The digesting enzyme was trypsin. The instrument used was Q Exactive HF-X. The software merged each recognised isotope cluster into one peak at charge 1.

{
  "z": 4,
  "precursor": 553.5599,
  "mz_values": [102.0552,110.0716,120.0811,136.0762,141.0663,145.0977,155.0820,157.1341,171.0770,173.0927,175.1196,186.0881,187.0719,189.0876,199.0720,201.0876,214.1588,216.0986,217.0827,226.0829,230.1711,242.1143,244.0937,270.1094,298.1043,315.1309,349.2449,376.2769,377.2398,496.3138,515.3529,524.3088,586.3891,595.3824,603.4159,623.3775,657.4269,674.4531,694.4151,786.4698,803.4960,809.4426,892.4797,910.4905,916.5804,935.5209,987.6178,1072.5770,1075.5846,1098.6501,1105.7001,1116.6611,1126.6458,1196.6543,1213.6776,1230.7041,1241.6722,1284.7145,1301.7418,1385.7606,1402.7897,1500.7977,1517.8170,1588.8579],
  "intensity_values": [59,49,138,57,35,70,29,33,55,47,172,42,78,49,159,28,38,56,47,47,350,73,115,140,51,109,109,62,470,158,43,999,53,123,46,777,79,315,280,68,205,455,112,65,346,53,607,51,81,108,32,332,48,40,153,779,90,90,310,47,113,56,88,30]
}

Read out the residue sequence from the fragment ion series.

The 4+ precursor ion, m/z 553.5599, has neutral mass 2210.210 Da.

From a start of water plus a proton (19.018), the y ions read from the C-terminal end:
y1 175.1196: +156.1018 = R
y3 603.4159: +428.2963 = a gap that fits A + K(+229.16) (order open)
y4 674.4531: +71.0372 = A
y5 803.4960: +129.0429 = E
y6 916.5804: +113.0844 = L/I
y7 987.6178: +71.0374 = A
y8 1116.6611: +129.0433 = E
y9 1230.7041: +114.0430 = N
y10 1301.7418: +71.0377 = A
y11 1402.7897: +101.0479 = T
y12 1517.8170: +115.0273 = D
y13 1588.8579: +71.0409 = A
Difference between MH+ and the last y ion: 622.36 = a stretch of undetermined residues

b series, read from the N-terminus, beginning at a proton (1.007):
b1 377.2398: +376.2325 = F with the terminal +229.16
b2 524.3088: +147.0690 = F
b3 623.3775: +99.0687 = V
b4 694.4151: +71.0376 = A
b5 809.4426: +115.0275 = D
b6 910.4905: +101.0479 = T

Result: (+229.16)-FFVADTANEALEA[428.2963 Da]R, incomplete where a mass is shown. L = Leu or Ile.

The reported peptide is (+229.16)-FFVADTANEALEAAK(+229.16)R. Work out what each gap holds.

Gap 428.2963 -> AK(+229.16) (428.295)
Whole peptide: calculated 2210.210 Da, measured 2210.210.

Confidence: confident
Explained peaks: 102.06 (Imm-E) | 120.08 (Imm-F) | 145.10 (internal TA-CO) | 155.08 (internal TA-H2O) | 173.09 (internal TA) | 175.12 (y1) | 186.09 (internal AN) | 187.07 (internal AD) | 189.09 (internal DT-CO) | 199.07 (internal DT-H2O) | 201.09 (internal EA) | 216.10 (internal NE-CO) | 217.08 (internal DT) | 226.08 (internal NE-H2O) | 230.17 (tag ion) | 244.09 (internal NE) | 315.13 (internal ANE) | 349.24 (a1) | 377.24 (b1) | 496.31 (a2) | 515.35 (y2-NH3) | 524.31 (b2) | 586.39 (y3-NH3) | 595.38 (a3) | 603.42 (y3) | 623.38 (b3) | 657.43 (y4-NH3) | 674.45 (y4) | 694.42 (b4) | 786.47 (y5-NH3) | 803.50 (y5) | 809.44 (b5) | 892.48 (b6-H2O) | 910.49 (b6) | 916.58 (y6) | 987.62 (y7) | 1098.65 (y8-H2O) | 1116.66 (y8) | 1213.68 (y9-NH3) | 1230.70 (y9) | 1284.71 (y10-NH3) | 1301.74 (y10) | 1385.76 (y11-NH3) | 1402.79 (y11) | 1500.80 (y12-NH3) | 1517.82 (y12) | 1588.86 (y13)